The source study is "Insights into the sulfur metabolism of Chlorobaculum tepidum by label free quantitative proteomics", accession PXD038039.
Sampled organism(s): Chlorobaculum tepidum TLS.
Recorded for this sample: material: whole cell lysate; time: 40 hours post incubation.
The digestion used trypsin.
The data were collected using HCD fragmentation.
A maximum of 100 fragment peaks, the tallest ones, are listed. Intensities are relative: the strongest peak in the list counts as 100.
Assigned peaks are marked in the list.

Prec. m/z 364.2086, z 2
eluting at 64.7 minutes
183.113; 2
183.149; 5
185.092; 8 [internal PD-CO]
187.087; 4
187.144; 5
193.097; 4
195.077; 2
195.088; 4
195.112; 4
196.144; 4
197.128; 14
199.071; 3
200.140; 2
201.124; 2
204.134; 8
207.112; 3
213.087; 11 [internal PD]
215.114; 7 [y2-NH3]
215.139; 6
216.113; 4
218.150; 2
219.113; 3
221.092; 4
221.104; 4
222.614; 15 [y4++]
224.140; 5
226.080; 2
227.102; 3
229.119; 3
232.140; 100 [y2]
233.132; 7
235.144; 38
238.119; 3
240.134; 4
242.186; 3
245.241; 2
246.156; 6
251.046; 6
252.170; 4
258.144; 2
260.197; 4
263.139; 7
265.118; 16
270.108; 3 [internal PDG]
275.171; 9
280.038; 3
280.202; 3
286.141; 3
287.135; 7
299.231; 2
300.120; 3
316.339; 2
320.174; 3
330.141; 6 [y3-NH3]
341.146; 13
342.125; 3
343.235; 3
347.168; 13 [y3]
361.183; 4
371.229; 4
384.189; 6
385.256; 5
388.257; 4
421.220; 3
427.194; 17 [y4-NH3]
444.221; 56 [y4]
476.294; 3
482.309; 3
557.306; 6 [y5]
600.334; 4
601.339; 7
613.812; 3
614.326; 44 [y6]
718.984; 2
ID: IGLPDGR (confident)
Modifications: none; Intensity explained: 48%; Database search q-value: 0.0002; Taxon: Chlorobaculum tepidum; Neutral mass: 726.403 Da